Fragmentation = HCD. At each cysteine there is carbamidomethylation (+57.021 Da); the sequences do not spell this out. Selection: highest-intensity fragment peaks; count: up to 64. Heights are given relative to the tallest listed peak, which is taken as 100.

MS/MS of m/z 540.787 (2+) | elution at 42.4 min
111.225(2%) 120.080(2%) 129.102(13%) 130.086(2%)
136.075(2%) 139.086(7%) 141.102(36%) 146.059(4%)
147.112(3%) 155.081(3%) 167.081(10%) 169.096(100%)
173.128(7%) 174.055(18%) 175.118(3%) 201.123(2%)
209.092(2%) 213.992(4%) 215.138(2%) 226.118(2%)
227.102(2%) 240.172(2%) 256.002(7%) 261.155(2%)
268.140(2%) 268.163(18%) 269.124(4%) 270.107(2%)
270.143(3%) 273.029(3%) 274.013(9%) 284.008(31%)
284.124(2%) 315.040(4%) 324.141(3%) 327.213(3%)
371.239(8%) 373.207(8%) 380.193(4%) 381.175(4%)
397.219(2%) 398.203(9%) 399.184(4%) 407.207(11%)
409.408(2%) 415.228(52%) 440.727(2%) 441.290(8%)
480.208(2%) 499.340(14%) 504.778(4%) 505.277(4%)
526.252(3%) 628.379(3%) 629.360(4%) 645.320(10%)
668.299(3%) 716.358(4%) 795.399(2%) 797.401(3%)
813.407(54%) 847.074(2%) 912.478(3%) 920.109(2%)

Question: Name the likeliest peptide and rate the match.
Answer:
* PAVPATEPGNK (confidence 99%)

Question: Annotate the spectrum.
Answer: 147.11: y1+ | 261.16: y2+ | 415.23: y4+ | 645.32: y6+ | 716.36: y7+ | 813.41: y8+ | 407.21: y8++ | 912.48: y9+ | 169.10: b2+ | 268.16: b3+ | 129.10: y1-H2O+ | 130.09: y1-NH3+ | 397.22: y4-H2O+ | 398.20: y4-NH3+ | 795.40: y8-H2O+ | 141.10: a2+ | 240.17: a3+ | 155.08: internal PG | 209.09: internal EP-H2O | 227.10: internal EP | 269.12: internal PGN | 270.14: internal PAT | 284.12: internal EPG | 399.18: internal PATE

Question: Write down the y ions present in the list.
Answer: y1, y2, y4, y6, y7, y8 and y9.

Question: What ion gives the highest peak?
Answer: At m/z 169.096: b2+, corresponding to the first 2 residues (PA), charge 1+.

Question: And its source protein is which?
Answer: Spindlin interactor and repressor of chromatin-binding protein (SPINDOC, Q9BUA3), residues 202 to 212.

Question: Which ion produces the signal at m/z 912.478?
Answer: The ion observed at m/z 912.478 is y9+. It represents the last 9 residues (VPATEPGNK), charge 1+.